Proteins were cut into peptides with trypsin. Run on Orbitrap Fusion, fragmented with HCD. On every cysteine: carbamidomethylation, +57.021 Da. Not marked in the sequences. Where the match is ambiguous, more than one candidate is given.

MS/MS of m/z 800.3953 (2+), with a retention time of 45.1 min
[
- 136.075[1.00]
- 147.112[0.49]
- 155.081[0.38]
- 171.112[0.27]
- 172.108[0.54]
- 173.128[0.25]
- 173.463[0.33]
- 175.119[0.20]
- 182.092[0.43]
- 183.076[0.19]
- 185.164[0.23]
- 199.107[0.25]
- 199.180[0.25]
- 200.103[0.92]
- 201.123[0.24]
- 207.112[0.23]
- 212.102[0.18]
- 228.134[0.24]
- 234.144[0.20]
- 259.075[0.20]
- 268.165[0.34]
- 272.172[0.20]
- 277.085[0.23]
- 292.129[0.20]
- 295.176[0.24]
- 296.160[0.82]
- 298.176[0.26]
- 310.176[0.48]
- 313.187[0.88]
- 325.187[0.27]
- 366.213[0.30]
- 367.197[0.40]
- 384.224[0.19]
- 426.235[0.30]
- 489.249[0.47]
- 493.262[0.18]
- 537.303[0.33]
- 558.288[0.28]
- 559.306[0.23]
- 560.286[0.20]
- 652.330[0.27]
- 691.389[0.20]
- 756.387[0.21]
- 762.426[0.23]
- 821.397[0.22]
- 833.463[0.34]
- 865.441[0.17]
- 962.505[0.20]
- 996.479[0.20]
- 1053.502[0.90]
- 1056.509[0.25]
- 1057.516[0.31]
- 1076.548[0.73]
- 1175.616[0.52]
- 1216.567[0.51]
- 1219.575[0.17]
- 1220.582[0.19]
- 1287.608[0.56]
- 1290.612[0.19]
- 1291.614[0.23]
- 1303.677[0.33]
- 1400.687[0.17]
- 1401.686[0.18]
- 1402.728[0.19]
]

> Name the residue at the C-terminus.
Residue: lysine (K).

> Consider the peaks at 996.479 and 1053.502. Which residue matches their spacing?
The separation is 57.023, consistent with glycine (G) at residue mass 57.021.

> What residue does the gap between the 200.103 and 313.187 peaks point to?
Gap of 113.084 observed, consistent with residue mass 113.084 for leucine or isoleucine (L/I).

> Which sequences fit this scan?
QAIAYGMNVDQVYK
Confidence: very strong
Competing matches: none found

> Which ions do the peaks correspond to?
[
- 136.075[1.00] Imm-Y
- 147.112[0.49] y1
- 155.081[0.38] unassigned
- 171.112[0.27] unassigned
- 172.108[0.54] a2
- 173.128[0.25] unassigned
- 173.463[0.33] unassigned
- 175.119[0.20] unassigned
- 182.092[0.43] b2-H2O
- 183.076[0.19] b2-NH3
- 185.164[0.23] unassigned
- 199.107[0.25] unassigned
- 199.180[0.25] unassigned
- 200.103[0.92] b2
- 201.123[0.24] unassigned
- 207.112[0.23] unassigned
- 212.102[0.18] unassigned
- 228.134[0.24] int(QV)
- 234.144[0.20] unassigned
- 259.075[0.20] unassigned
- 268.165[0.34] unassigned
- 272.172[0.20] unassigned
- 277.085[0.23] unassigned
- 292.129[0.20] int(AYG)
- 295.176[0.24] b3-H2O
- 296.160[0.82] b3-NH3
- 298.176[0.26] unassigned
- 310.176[0.48] y2
- 313.187[0.88] b3
- 325.187[0.27] unassigned
- 366.213[0.30] b4-H2O
- 367.197[0.40] b4-NH3
- 384.224[0.19] b4
- 426.235[0.30] unassigned
- 489.249[0.47] unassigned
- 493.262[0.18] unassigned
- 537.303[0.33] y4
- 558.288[0.28] unassigned
- 559.306[0.23] unassigned
- 560.286[0.20] unassigned
- 652.330[0.27] y5
- 691.389[0.20] unassigned
- 756.387[0.21] unassigned
- 762.426[0.23] unassigned
- 821.397[0.22] unassigned
- 833.463[0.34] unassigned
- 865.441[0.17] y7
- 962.505[0.20] unassigned
- 996.479[0.20] y8
- 1053.502[0.90] y9
- 1056.509[0.25] unassigned
- 1057.516[0.31] unassigned
- 1076.548[0.73] unassigned
- 1175.616[0.52] unassigned
- 1216.567[0.51] y10
- 1219.575[0.17] unassigned
- 1220.582[0.19] unassigned
- 1287.608[0.56] y11
- 1290.612[0.19] b12
- 1291.614[0.23] b12 isotope
- 1303.677[0.33] unassigned
- 1400.687[0.17] y12
- 1401.686[0.18] y12 isotope
- 1402.728[0.19] unassigned
]
Probably mixed in: TPVQVNEAAGFVVNR/2 at m/z 800.93, with y1 at 175.119; b2 at 199.107; b3 at 298.176; b4 at 426.235; y6 at 691.389; y7 at 762.426; y8 at 833.463; y9 at 962.505; y10 at 1076.548; y11 at 1175.616; y12 at 1303.677